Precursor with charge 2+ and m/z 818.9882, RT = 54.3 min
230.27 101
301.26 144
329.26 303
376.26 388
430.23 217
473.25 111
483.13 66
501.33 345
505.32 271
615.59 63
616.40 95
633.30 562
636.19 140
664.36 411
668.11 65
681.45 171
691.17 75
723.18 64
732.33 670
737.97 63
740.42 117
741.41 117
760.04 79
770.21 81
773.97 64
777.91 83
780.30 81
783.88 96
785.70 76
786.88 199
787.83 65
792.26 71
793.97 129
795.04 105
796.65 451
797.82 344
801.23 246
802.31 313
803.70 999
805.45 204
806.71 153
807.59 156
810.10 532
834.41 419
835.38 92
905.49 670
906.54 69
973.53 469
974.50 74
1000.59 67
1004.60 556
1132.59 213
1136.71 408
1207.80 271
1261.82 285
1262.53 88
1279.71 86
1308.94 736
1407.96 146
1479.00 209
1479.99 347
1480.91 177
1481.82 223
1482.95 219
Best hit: [TMT6plex]-VTAYK[Acetyl]AVQEK[TMT6plex] (0.99)
PTMs: a TMT 6/10/11-plex tag on the N-terminus, acetylation on K5 and a TMT 6/10/11-plex tag on K10
Theoretical neutral mass: 1635.9602 Da
Mass error: +1.0 ppm
Bonds covered: 9 of 9
From protein: Thyroid hormone receptor-associated protein 3 (THRAP3, Q9Y2W1)
Species: Homo sapiens
Observed mass: 1635.962 Da
Order not fixed by the main ion series: none
Ions assigned: 301.26 is a1, 329.26 is b1, 376.26 is y1, 430.23 is b2, 473.25 is a3, 483.13 is b3-18, 501.33 is b3, 505.32 is y2, 616.40 is y3-17, 633.30 is y3, 664.36 is b4, 732.33 is y4, 785.70 is y5-18, 803.70 is y5, 810.10 is parent-18^2, 834.41 is b5, 835.38 is b5 M+1, 905.49 is b6, 906.54 is b6 M+1, 973.53 is y6, 974.50 is y6 M+1, 1004.60 is b7, 1132.59 is b8, 1136.71 is y7, 1207.80 is y8, 1261.82 is b9, 1308.94 is y9

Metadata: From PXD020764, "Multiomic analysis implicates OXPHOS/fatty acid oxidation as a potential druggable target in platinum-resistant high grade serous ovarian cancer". Species sampled: Homo sapiens. Enzymatic digestion was performed using trypsin. How were the spectra acquired? On Orbitrap Fusion, using CID. The fragment scans are low resolution (about ±0.5 m/z).